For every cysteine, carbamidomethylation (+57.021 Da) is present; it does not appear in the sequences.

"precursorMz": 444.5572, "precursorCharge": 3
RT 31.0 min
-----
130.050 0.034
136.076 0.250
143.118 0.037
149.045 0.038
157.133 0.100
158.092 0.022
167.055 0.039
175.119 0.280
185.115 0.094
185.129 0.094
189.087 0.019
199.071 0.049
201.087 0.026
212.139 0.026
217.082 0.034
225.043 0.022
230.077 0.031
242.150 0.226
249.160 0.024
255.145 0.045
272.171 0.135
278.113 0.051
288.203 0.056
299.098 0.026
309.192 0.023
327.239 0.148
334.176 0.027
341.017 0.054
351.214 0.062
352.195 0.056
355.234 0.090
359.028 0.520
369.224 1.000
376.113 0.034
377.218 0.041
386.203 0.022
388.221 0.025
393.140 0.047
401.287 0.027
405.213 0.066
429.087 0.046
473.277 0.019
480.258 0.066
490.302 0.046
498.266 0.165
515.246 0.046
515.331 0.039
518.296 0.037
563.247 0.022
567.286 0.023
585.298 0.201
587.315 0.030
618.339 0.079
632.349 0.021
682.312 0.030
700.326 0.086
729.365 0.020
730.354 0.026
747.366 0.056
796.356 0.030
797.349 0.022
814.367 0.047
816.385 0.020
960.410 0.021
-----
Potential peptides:
  IAGLYNDSEPPR, probability 0.99
Chemical formula: C58H90N16O20
Calculated monoisotopic mass: 1330.6517 Da
Matched intensity: 72%
Cleavages seen: 10 of 11
Protein match: SAGA-associated factor 29 (SGF29, Q96ES7)
Location: 100-111
Protein's organism: Homo sapiens
Identified fragments:
-----
130.050 0.034 n/a
136.076 0.250 Imm-Y
143.118 0.037 n/a
149.045 0.038 n/a
157.133 0.100 a2
158.092 0.022 y1-NH3
167.055 0.039 n/a
175.119 0.280 y1
185.115 0.094 y3^2
185.129 0.094 b2
189.087 0.019 int. SE-CO
199.071 0.049 int. SE-H2O
201.087 0.026 n/a
212.139 0.026 n/a
217.082 0.034 int. SE
225.043 0.022 n/a
230.077 0.031 int. ND
242.150 0.226 b3
249.160 0.024 n/a
255.145 0.045 y2-NH3
272.171 0.135 y2
278.113 0.051 int. YN
288.203 0.056 n/a
299.098 0.026 n/a
309.192 0.023 n/a
327.239 0.148 a4
334.176 0.027 int. GLY
341.017 0.054 n/a
351.214 0.062 y3-H2O
352.195 0.056 y3-NH3
355.234 0.090 b4
359.028 0.520 n/a
369.224 1.000 y3
376.113 0.034 n/a
377.218 0.041 n/a
386.203 0.022 n/a
388.221 0.025 n/a
393.140 0.047 int. YND
401.287 0.027 n/a
405.213 0.066 int. AGLY
429.087 0.046 n/a
473.277 0.019 n/a
480.258 0.066 y4-H2O
490.302 0.046 a5
498.266 0.165 y4
515.246 0.046 n/a
515.331 0.039 n/a
518.296 0.037 b5
563.247 0.022 n/a
567.286 0.023 y5-H2O
585.298 0.201 y5
587.315 0.030 n/a
618.339 0.079 n/a
632.349 0.021 n/a
682.312 0.030 y6-H2O
700.326 0.086 y6
729.365 0.020 n/a
730.354 0.026 n/a
747.366 0.056 b7
796.356 0.030 y7-H2O
797.349 0.022 n/a
814.367 0.047 y7
816.385 0.020 b8-H2O
960.410 0.021 y8-NH3
-----

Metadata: The sample material stems from Homo sapiens. Protease used: trypsin. Fragmentation mode: HCD.